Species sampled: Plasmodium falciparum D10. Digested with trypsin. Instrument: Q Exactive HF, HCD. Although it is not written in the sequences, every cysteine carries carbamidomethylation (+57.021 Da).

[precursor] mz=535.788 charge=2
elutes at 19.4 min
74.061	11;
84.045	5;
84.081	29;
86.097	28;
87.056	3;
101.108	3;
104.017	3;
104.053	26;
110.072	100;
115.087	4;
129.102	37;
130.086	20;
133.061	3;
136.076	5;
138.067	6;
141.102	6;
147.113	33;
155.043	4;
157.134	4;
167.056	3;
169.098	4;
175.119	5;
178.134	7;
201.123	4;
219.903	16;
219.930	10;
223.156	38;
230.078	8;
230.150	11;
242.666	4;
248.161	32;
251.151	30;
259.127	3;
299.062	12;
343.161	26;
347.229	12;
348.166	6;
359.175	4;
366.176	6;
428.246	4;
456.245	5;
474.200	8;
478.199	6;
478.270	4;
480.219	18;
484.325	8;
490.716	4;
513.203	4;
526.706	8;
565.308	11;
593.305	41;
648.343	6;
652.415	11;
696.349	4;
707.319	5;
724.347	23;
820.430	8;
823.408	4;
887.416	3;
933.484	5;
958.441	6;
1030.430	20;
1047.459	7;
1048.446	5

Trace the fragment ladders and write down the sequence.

The precursor appears at m/z 535.788 with charge 2+; its neutral mass is 1069.561 Da.

y ladder, starting at 19.018 for water plus a proton, read from the C-terminus:
y1 147.113: +128.095 = K
y2 248.161: +101.048 = T
y3 347.229: +99.068 = V
y4 478.270: +131.041 = M
y(n) 820.430: +342.160 = residues left unassigned
Subtract the last y ion from the whole peptide (MH+): 250.14 = a gap consistent with H + L/I

b series, read from the N-terminus, starting from a proton (1.007):
b2 251.151: +250.144 = a gap consistent with H + L/I
b3 366.176: +115.025 = D
b4 480.219: +114.043 = N
b5 593.305: +113.086 = L/I
b6 724.347: +131.042 = M
b7 823.408: +99.061 = V
Delta mass, final b ion to full peptide (MH+ minus water): 229.15 = a gap consistent with K + T

Result: {250.144}DNLMVTK, incomplete where a mass is shown. Read L as L or I.

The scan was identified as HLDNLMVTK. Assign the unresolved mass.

The gap of 250.144 is HL, calculated 250.143.
Total: 1069.559 Da calculated, 1069.561 Da from the precursor.

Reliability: 99%
Interpreted peaks:
* 110.072 = immonium H
* 593.305 = b5
* 223.156 = a2
* 129.102 = y1-H2O
* 147.113 = y1
* 248.161 = y2
* 251.151 = b2
* 84.081 = immonium K-NH3
* 86.097 = immonium L/I
* 343.161 = int(LDN)
* 104.053 = immonium M
* 724.347 = b6
* 130.086 = y1-NH3
* 480.219 = b4
* 347.229 = y3
* 230.150 = y2-H2O
* 565.308 = a5
* 74.061 = immonium T
* 230.078 = int(DN)
* 820.430 = y7
* 474.200 = int(DNLM)
* 348.166 = b3-H2O
* 366.176 = b3
* 707.319 = b6-NH3
* 456.245 = int(LDNL)
* 696.349 = a6
* 478.270 = y4
* 823.408 = b7
* 359.175 = int(NLM)
* 201.123 = int(VT)
* 101.108 = immonium K
* 87.056 = immonium N